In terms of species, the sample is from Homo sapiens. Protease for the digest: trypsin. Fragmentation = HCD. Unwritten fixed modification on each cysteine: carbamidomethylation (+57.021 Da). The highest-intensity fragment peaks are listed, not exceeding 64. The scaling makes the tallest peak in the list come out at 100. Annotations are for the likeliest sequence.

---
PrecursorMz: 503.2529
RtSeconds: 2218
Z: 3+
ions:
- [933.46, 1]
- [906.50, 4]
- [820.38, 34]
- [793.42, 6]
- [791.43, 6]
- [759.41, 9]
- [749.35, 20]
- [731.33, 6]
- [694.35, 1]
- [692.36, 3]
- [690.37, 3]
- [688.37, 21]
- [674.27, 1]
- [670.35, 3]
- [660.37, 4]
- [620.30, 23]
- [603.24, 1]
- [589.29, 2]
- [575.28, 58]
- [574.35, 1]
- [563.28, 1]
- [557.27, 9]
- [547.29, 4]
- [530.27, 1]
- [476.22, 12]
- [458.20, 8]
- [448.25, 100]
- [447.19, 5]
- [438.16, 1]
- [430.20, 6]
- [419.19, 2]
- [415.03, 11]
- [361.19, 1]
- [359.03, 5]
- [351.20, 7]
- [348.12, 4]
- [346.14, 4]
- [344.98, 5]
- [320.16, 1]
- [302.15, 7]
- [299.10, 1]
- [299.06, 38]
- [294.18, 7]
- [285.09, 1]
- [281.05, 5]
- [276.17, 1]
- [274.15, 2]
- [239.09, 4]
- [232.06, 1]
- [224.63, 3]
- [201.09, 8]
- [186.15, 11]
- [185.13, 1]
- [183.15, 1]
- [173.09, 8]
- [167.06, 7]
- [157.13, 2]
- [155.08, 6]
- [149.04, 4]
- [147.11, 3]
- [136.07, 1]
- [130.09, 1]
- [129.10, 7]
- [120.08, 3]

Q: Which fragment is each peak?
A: y1 at 147.11, y2 at 294.18, y3 at 351.20, y4 at 448.25, y4 2+ at 224.63, y5 at 563.28, y6 at 620.30, y7 at 749.35, y8 at 820.38, y9 at 933.46, b3 at 361.19, b4 at 476.22, b5 at 575.28, b6 at 688.37, b7 at 759.41, y1-H2O at 129.10, y1-NH3 at 130.09, y2-H2O at 276.17, y7-H2O at 731.33, b4-H2O at 458.20, b5-H2O at 557.27, b6-H2O at 670.35, a5 at 547.29, a6 at 660.37, int PG at 155.08, int IA-CO at 157.13, int AE-CO at 173.09, int IA at 185.13, int AE at 201.09, int PGF at 302.15, int MDV at 346.14, int TMD at 348.12, int TMDV at 447.19, F immonium at 120.08

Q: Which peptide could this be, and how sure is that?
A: KTMDVIAEGDPGFK, very high, 99%